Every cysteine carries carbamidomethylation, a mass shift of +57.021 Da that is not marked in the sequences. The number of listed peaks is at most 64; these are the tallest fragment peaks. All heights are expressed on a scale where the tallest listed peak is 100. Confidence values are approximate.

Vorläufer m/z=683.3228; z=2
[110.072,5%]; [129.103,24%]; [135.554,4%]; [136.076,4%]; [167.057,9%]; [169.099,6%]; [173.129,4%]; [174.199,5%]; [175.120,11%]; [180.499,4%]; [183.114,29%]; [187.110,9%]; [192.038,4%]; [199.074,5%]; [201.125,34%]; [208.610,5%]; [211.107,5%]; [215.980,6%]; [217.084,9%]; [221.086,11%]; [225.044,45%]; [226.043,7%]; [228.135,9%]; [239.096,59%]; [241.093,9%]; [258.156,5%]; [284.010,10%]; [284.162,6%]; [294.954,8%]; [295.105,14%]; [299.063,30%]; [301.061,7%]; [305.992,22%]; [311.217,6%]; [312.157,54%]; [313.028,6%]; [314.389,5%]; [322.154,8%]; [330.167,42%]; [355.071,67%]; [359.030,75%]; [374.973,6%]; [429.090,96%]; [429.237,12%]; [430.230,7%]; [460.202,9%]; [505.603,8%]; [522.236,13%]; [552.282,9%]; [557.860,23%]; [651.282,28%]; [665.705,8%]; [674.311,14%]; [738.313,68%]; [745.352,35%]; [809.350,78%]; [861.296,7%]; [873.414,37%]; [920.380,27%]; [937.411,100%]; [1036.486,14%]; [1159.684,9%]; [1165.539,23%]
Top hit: LSEVQASEAEM(+15.99)R (prob. 99%)
PTMs: oxidation on M11
Molecular formula: C54H92N16O23S
Theoretical neutral mass: 1364.6242 Da
Cleavages seen: 9 of 11
Protein match: Probable ATP-dependent RNA helicase DHX37 (DHX37, Q8IY37)
Position in protein: 100-111
Residues whose order the peaks leave open: L1-S2, A9-E10
Annotation:
[110.072,5%] "?"; [129.103,24%] "?"; [135.554,4%] "?"; [136.076,4%] "?"; [167.057,9%] "?"; [169.099,6%] "?"; [173.129,4%] "a2"; [174.199,5%] "?"; [175.120,11%] "y1"; [180.499,4%] "?"; [183.114,29%] "b2-H2O"; [187.110,9%] "?"; [192.038,4%] "?"; [199.074,5%] "int SE-H2O"; [201.125,34%] "b2"; [208.610,5%] "?"; [211.107,5%] "?"; [215.980,6%] "?"; [217.084,9%] "int SE"; [221.086,11%] "?"; [225.044,45%] "?"; [226.043,7%] "?"; [228.135,9%] "int VQ"; [239.096,59%] "?"; [241.093,9%] "?"; [258.156,5%] "y2-CH4SO"; [284.010,10%] "?"; [284.162,6%] "?"; [294.954,8%] "?"; [295.105,14%] "?"; [299.063,30%] "?"; [301.061,7%] "?"; [305.992,22%] "?"; [311.217,6%] "?"; [312.157,54%] "b3-H2O"; [313.028,6%] "?"; [314.389,5%] "?"; [322.154,8%] "y2"; [330.167,42%] "b3"; [355.071,67%] "?"; [359.030,75%] "?"; [374.973,6%] "?"; [429.090,96%] "?"; [429.237,12%] "b4"; [430.230,7%] "?"; [460.202,9%] "y8-H2O^2"; [505.603,8%] "?"; [522.236,13%] "y4"; [552.282,9%] "?"; [557.860,23%] "?"; [651.282,28%] "y5"; [665.705,8%] "?"; [674.311,14%] "y6-CH4SO"; [738.313,68%] "y6"; [745.352,35%] "y7-CH4SO"; [809.350,78%] "y7"; [861.296,7%] "?"; [873.414,37%] "y8-CH4SO"; [920.380,27%] "y8-NH3"; [937.411,100%] "y8"; [1036.486,14%] "y9"; [1159.684,9%] "?"; [1165.539,23%] "?"

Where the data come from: The biological material was derived from Homo sapiens. Enzymatic digestion was performed using trypsin. Method used for fragmentation: HCD.